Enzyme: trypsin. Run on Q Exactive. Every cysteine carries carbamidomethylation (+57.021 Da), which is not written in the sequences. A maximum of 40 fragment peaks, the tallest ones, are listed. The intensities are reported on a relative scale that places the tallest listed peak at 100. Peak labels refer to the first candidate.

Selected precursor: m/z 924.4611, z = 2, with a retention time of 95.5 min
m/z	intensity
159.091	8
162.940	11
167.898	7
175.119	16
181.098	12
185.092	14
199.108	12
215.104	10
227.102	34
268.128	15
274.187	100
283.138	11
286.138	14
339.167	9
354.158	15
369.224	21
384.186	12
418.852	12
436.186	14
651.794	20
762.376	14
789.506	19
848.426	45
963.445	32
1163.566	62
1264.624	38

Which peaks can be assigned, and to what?
175.119: y1 +R, 274.187: y2 +V, 848.426: y7, 963.445: y8 +D, 1163.566: y10 +SI, 1264.624: y11 +T, 185.092: b2 +SP, 286.138: b3 +T, 268.128: b3-H2O, 339.167: b4-H2O, 181.098: internal PT-H2O, 199.108: internal PT, 215.104: internal VD, 384.186: internal PTAN

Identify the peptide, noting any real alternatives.
SPTANLTSIDSICVDVR (99%)